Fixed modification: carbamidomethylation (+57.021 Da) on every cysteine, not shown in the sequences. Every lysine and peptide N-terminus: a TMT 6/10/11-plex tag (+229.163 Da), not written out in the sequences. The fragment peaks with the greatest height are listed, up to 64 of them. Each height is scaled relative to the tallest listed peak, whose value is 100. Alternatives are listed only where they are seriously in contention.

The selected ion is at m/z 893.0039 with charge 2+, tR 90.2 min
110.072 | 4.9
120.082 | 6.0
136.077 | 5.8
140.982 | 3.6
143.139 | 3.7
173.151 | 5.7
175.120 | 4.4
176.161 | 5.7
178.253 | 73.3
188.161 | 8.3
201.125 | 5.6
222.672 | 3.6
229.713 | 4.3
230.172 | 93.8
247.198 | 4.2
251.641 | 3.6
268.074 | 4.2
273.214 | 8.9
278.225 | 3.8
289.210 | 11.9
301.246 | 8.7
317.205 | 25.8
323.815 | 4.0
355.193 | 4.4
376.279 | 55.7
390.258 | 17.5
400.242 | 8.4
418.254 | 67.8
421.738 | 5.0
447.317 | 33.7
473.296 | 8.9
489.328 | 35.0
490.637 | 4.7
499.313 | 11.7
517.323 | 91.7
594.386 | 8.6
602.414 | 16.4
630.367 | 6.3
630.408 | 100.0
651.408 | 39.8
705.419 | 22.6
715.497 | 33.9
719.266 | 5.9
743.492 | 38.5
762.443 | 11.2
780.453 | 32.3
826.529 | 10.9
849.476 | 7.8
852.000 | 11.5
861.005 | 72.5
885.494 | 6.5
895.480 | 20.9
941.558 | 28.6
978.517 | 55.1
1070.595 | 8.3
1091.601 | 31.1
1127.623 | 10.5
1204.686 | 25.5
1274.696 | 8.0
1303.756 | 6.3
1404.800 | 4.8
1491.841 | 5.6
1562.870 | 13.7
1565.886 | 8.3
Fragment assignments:
376.28 y1
447.32 y2
594.39 y3
651.41 y4
780.45 y5
895.48 y6
317.21 b1
418.25 b2
517.32 b3
630.41 b4
743.49 b5
762.44 y5-H2O
978.52 y7-CH4SO
1091.60 y8-CH4SO
1204.69 y9-CH4SO
1303.76 y10-CH4SO
1404.80 y11-CH4SO
400.24 b2-H2O
499.31 b3-H2O
826.53 b6-CH4SO
941.56 b7-CH4SO
1127.62 b9-CH4SO
1274.70 b10-CH4SO
289.21 a1
390.26 a2
489.33 a3
602.41 a4
715.50 a5
861.01 prec-CH4SO(2+)
201.13 int TV
120.08 immonium F
230.17 whole tag
Hits:
- STVLIM[Oxidation]DEGFAK (0.99)
Chemical formula: C74[13C]8H135N15[15N]2O24S
Monoisotopic mass: 1783.9796 Da
Error: +7.7 ppm
Share of listed intensity explained: 78%
Cleavages seen: 11 of 11
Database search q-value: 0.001
Measured neutral mass: 1783.993 Da

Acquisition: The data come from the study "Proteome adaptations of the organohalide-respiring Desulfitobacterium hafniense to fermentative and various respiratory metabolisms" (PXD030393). The analysed material came from Desulfitobacterium hafniense DCB-2. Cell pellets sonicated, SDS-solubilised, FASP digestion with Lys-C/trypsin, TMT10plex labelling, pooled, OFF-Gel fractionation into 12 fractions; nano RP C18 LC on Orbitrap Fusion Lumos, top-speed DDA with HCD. Recorded for this sample: strain: DCB-2; material: cells; extract: OFF-Gel peptide fraction; fraction: 02. enzyme=trypsin. Instrument: Orbitrap Fusion Lumos; fragmentation: HCD.